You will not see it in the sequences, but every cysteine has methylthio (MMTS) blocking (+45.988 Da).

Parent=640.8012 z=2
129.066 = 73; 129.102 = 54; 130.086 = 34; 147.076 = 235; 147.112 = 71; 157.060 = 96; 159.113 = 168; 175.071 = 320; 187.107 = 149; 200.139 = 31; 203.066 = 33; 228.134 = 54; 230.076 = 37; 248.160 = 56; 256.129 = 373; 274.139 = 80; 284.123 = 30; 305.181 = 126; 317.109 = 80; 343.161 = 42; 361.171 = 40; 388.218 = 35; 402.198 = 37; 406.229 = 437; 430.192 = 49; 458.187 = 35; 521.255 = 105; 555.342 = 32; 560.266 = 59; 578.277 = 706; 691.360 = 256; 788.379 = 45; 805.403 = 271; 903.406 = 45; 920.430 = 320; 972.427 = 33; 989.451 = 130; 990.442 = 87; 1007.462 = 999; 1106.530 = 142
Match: SSVSDNIGDTGTK, probability 99%
Modified residues: none | Formula: C50H85N15O24 | Theoretical neutral mass: 1279.5892 Da | Mass error: -1.0 ppm | Backbone bonds with an ion: 11 of 12 | Organism: Marchantia polymorpha | Order not shown by the fragments: none
Marked peaks:
y1-H2O+ 129.102
y1-NH3+ 130.086
a2+ 147.076
y1+ 147.112
b2-H2O+ 157.060
internal SV-CO 159.113
b2+ 175.071
internal SV 187.107
internal NI-CO 200.139
internal SD 203.066
internal NI 228.134
internal DN 230.076
y2+ 248.160
b3-H2O+ 256.129
b3+ 274.139
y3+ 305.181
internal SDN 317.109
b4-H2O+ 343.161
b4+ 361.171
y4-H2O+ 388.218
y4+ 406.229
internal SDNI 430.192
b5-H2O+ 458.187
y5+ 521.255
y6-H2O+ 560.266
y6+ 578.277
y7+ 691.360
y8-NH3+ 788.379
y8+ 805.403
y9-NH3+ 903.406
y9+ 920.430
y10-H2O+ 989.451
y10-NH3+ 990.442
y10+ 1007.462
y11+ 1106.530

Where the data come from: Species: Marchantia polymorpha. The digesting enzyme was trypsin. Note that the data were acquired on Orbitrap Exploris 480 with HCD fragmentation.